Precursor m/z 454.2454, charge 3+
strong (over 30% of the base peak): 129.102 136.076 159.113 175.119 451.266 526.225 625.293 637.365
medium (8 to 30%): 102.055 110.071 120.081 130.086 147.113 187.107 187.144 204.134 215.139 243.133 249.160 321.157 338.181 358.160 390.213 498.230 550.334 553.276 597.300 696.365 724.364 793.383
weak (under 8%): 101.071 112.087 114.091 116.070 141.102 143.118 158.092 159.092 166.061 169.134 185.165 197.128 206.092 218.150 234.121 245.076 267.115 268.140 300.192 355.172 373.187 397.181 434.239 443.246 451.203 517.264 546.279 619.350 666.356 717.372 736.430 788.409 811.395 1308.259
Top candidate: [Gln->pyro-Glu]-QREEVVSVLYR
Reliability: 0.99
Mods: cyclisation to pyroglutamate on the N-terminus; Monoisotopic mass: 1359.7147 Da; Intensity explained: 71%; Backbone bonds with an ion: 9 of 10; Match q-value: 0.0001; From protein: Ferric uptake regulation protein (fur, O25671); Taxon: Helicobacter pylori; Measured neutral mass: 1359.714 Da
Marked peaks: y1 at 175.119, y2 at 338.181, y3 at 451.266, y4 at 550.334, y5 at 637.365, y6 at 736.430, b2 at 268.140, b3 at 397.181, b4 at 526.225, b5 at 625.293, b6 at 724.364, b7 at 811.395, y1-NH3 at 158.092, y2-NH3 at 321.157, y3-NH3 at 434.239, y5-H2O at 619.350, b7-H2O at 793.383, a4 at 498.230, a5 at 597.300, a6 at 696.365, int. VS-CO at 159.113, int. VS at 187.107, int. SVL at 300.192, int. EEV at 358.160, immonium Q at 101.071, immonium E at 102.055, immonium R-NH3 at 112.087, immonium Y at 136.076

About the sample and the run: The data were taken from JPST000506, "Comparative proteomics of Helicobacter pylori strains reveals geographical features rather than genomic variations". Protease for the digest: trypsin.